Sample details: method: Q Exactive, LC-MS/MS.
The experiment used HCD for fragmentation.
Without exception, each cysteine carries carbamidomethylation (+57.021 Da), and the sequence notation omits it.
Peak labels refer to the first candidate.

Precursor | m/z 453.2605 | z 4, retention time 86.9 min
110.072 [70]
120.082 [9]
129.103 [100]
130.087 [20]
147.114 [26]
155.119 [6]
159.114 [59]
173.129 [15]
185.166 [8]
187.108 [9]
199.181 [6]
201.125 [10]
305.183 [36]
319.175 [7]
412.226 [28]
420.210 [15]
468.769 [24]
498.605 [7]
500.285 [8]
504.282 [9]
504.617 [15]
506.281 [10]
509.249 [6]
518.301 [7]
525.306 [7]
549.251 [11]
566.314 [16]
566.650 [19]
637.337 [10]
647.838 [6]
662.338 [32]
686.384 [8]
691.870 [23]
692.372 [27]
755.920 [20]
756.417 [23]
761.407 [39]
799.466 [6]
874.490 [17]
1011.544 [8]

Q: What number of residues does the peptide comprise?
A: Residues: 17.

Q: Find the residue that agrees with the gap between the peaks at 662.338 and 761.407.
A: Delta = 99.069; match: valine (V) (residue mass 99.068).

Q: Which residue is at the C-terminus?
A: That is lysine (K).

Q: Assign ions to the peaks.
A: 147.114 y(1), 305.183 y(3), 420.210 y(4), 549.251 y(5), 662.338 y(6), 761.407 y(7), 874.490 y(8), 1011.544 y(9), 506.281 y(9)^2, 691.870 y(13)^2, 755.920 y(14)^2, 504.282 y(14)^3, 566.314 y(16)^3, 201.125 b(2), 799.466 b(8), 468.769 b(9)^2, 525.306 b(10)^2, 129.103 y(1)-H2O, 130.087 y(1)-NH3, 647.838 y(12)-NH3^2, 173.129 a(2), 159.114 int. SV-CO, 187.108 int. SV, 110.072 H immonium, 504.617 y(14)^3 isotope, 566.650 y(16)^3 isotope, 692.372 y(13)^2 isotope, 756.417 y(14)^2 isotope

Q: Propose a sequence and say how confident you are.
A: LSVKAQTAHIVLEDGTK, very strong, 99%

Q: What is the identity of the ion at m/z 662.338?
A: m/z: 662.338 | Ion: y(6) | Description: the last 6 residues (LEDGTK), charge 1+

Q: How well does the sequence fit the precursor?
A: Theoretical m/z 453.2572; mass error +7.3 ppm.